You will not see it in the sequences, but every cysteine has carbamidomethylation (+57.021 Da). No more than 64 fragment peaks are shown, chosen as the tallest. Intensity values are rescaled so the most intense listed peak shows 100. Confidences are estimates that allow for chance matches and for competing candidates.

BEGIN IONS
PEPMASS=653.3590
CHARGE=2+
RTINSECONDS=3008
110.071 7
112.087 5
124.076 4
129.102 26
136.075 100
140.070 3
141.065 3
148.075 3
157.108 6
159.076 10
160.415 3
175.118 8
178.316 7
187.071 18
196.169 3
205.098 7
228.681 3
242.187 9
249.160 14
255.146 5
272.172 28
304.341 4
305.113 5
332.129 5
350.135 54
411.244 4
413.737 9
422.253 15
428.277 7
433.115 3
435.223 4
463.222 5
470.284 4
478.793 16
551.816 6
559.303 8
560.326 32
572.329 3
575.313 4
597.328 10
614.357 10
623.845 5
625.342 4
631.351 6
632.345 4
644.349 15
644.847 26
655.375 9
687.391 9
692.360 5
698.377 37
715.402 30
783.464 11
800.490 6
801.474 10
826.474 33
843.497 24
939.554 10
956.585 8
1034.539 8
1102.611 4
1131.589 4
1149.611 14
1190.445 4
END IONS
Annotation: 175.118 is y1 | 272.172 is y2 | 428.277 is y3 | 614.357 is y4 | 715.402 is y5 | 843.497 is y6 | 422.253 is y6^2+ | 956.585 is y7 | 478.793 is y7^2+ | 560.326 is y8^2+ | 187.071 is b2 | 350.135 is b3 | 463.222 is b4 | 692.360 is b6 | 1034.539 is b8 | 1131.589 is b9 | 157.108 is y1-18 | 255.146 is y2-17 | 411.244 is y3-17 | 597.328 is y4-17 | 698.377 is y5-17 | 826.474 is y6-17 | 413.737 is y6-17^2+ | 939.554 is y7-17 | 470.284 is y7-17^2+ | 1102.611 is y8-17 | 551.816 is y8-17^2+ | 332.129 is b3-18 | 159.076 is a2 | 435.223 is a4 | 644.349 is parent-18^2+ | 644.847 is parent-17^2+ | 242.187 is int(IK) | 572.329 is int(KTWR) | 112.087 is immonium R-17 | 136.075 is immonium Y
Best match: GEYIKTWRPR, 99%
Modified residues: none; Formula: C60H92N18O15; Mass error: +3.4 ppm; Share of listed intensity explained: 76%; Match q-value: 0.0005

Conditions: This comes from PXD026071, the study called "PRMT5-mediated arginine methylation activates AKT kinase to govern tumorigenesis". organism=Homo sapiens. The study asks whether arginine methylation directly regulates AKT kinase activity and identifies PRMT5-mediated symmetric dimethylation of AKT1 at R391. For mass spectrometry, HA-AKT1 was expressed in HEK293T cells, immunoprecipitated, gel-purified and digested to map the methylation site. The sample: strain: HEK293T; material: cells; genotype: HA-AKT1 overexpression; time: 48 h post transfection; extract: HA immunoprecipitation, AKT1 gel band. Proteins were proteolysed with trypsin. For these measurements the instrument was Orbitrap Fusion Lumos and fragmentation was done by HCD.